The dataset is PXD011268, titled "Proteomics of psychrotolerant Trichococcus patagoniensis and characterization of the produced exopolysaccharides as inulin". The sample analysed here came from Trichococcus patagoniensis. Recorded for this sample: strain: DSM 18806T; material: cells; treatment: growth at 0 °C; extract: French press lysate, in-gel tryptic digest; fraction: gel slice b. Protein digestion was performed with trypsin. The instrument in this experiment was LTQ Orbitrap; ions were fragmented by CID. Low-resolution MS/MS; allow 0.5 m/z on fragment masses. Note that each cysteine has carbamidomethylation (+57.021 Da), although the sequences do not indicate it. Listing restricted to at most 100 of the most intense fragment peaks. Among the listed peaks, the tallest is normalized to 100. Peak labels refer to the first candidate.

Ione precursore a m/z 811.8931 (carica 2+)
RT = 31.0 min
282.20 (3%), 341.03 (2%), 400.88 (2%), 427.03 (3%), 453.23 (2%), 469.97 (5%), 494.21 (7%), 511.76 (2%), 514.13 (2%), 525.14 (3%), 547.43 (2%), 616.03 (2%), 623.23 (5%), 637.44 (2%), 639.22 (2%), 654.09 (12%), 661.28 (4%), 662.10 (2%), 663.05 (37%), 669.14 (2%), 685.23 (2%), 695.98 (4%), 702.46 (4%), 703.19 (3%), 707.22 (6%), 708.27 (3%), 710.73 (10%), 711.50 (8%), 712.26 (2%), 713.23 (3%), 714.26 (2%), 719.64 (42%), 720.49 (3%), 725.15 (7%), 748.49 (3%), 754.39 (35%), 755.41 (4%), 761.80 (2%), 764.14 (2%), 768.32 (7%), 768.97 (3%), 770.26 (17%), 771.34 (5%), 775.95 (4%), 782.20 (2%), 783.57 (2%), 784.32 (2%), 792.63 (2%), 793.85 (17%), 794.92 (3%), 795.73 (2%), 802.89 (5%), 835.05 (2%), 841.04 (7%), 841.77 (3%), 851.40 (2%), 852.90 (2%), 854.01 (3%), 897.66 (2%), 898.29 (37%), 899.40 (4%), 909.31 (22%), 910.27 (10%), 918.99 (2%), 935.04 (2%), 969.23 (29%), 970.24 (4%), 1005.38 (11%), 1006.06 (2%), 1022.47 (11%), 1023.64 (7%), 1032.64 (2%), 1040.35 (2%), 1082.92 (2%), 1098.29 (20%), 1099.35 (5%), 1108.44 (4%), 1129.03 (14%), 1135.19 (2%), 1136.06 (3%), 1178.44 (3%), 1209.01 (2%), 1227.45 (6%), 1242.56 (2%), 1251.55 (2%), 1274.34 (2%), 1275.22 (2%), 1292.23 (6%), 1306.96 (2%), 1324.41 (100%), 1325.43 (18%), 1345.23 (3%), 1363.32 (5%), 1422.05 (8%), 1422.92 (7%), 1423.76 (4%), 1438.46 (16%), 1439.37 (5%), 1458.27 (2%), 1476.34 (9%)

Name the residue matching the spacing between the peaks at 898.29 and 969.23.
The residue mass of alanine (A) is 71.04, which matches the gap of 70.94.

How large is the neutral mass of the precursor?
Taking the proton mass 1.00728 off the m/z and then multiplying by 2 gives 1621.772 Da.

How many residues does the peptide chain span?
15 residues.

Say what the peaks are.
494.21 = y4, 623.23 = y5 +E, 770.26 = y6 +F, 898.29 = y8 +GA, 969.23 = y9 +A, 1098.29 = y10 +E, 1227.45 = y11 +E, 1324.41 = y12 +P, 663.05 = y12^2+, 1438.46 = y13 +N, 719.64 = y13^2+, 525.14 = b5, 654.09 = b6 +E, 725.15 = b7 +A, 782.20 = b8 +G, 1129.03 = b11 +AFE, 1292.23 = b12 +Y, 1363.32 = b13 +A, 1476.34 = b14 +I, 710.73 = y13-18^2+, 707.22 = b7-18, 764.14 = b8-18, 1274.34 = b12-18, 1275.22 = b12-17, 708.27 = b7-18 isotope, 771.34 = y6 isotope, 899.40 = y8 isotope, 970.24 = y9 isotope, 1099.35 = y10 isotope, 1325.43 = y12 isotope, 1439.37 = y13 isotope

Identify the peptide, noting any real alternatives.
SPNPEEAGAFEYAIK
Confidence: 99%
Other possibilities: nothing close

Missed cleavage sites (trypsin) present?
No missed sites.

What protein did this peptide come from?
Phosphoglucomutase (C8U37_106131, A0A2T5IMG8), residues 277 to 291.

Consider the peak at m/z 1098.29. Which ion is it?
It is y10 at m/z 1098.29: the last 10 residues (EAGAFEYAIK), charge 1+.

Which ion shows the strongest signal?
The m/z 1324.41 peak is y12, meaning the last 12 residues (PEEAGAFEYAIK), charge 1+.